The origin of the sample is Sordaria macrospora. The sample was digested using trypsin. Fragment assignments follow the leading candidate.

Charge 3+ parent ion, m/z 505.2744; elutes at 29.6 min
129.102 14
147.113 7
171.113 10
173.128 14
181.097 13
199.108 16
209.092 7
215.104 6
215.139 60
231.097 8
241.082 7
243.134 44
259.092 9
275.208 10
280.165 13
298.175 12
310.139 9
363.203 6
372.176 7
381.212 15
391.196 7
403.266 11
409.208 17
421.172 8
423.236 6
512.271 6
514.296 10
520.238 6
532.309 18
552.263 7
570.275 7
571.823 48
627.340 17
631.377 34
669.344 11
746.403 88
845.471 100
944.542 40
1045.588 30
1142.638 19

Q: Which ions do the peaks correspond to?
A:
147.113: y1 +K
275.208: y2 +K
403.266: y3 +Q
532.309: y4 +E
631.377: y5 +V
746.403: y6 +D
845.471: y7 +V
423.236: y7^2+
944.542: y8 +V
1045.588: y9 +T
1142.638: y10 +P
571.823: y10^2+
243.134: b2 +IE
372.176: b3 +E
570.275: b5 +PT
669.344: b6 +V
129.102: y1-H2O
514.296: y4-H2O
627.340: y11-H2O^2+
552.263: b5-H2O
215.139: a2
171.113: internal PT-CO
181.097: internal PT-H2O
199.108: internal PT
215.104: internal VD
231.097: internal EE-CO
241.082: internal EE-H2O
259.092: internal EE
280.165: internal PTV-H2O
298.175: internal PTV
512.271: internal PTVVD

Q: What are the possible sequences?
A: IEEPTVVDVEQKK - 99%

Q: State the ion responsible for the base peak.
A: m/z 845.471: y7, the last 7 residues (VDVEQKK), charge 1+.